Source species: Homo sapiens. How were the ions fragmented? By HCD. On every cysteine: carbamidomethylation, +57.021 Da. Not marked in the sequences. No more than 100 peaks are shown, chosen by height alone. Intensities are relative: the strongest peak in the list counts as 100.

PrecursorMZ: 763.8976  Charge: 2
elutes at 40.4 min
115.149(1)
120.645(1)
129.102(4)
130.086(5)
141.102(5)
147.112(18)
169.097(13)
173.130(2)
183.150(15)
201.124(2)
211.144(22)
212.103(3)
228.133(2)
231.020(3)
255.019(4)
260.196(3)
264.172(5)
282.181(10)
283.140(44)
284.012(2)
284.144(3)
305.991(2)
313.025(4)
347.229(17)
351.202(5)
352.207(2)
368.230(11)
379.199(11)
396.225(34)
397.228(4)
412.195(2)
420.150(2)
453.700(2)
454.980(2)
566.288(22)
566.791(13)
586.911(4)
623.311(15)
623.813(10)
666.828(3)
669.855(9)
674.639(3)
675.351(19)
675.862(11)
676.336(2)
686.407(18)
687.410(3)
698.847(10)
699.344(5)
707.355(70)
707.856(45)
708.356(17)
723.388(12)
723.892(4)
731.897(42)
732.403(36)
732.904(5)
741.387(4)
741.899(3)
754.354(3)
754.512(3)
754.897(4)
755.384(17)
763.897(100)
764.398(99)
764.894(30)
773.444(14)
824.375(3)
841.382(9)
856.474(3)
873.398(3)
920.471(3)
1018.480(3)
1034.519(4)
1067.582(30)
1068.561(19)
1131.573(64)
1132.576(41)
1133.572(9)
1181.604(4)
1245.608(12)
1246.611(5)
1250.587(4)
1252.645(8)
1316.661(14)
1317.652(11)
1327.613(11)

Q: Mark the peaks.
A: 147.112 y1 +K, 260.196 y2 +I, 347.229 y3 +S, 686.407 y6 +PLE, 773.444 y7 +S, 920.471 y8 +M[+15.9949], 1034.519 y9 +N, 1131.573 y10 +P, 566.288 y10 2+, 1245.608 y11 +N, 623.311 y11 2+, 1316.661 y12 +A, 707.355 y13 2+ +P, 211.144 b2 +IP, 282.181 b3 +A, 396.225 b4 +N, 754.354 b7 +PNM[+15.9949], 841.382 b8 +S, 129.102 y1-H2O, 130.086 y1-NH3, 856.474 y8-CH4SO, 1252.645 y12-CH4SO, 698.847 y13-NH3 2+, 264.172 b3-H2O, 379.199 b4-NH3, 183.150 a2, 368.230 a4, 731.897 prec-CH4SO 2+, 754.897 prec-H2O 2+, 755.384 prec-NH3 2+, 763.897 prec 2+, 141.102 PA-CO internal, 169.097 PA internal, 173.130 SI-CO internal, 201.124 SI internal, 212.103 NP internal, 283.140 PAN internal, 284.144 PAN internal isotope, 397.228 b4 isotope, 566.791 y10 2+ isotope, 623.813 y11 2+ isotope, 687.410 y6 isotope, 699.344 y13-NH3 2+ isotope, 707.856 y13 2+ isotope, 708.356 y13 2+ 2nd isotope, 732.403 prec-CH4SO 2+ isotope, 732.904 prec-CH4SO 2+ 2nd isotope, 764.398 prec 2+ isotope, 764.894 prec 2+ 2nd isotope, 1132.576 y10 isotope, 1133.572 y10 2nd isotope, 1246.611 y11 isotope

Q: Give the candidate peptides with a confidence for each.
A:
1. IPANPNM[+15.9949]SPLESIK: secure, 99%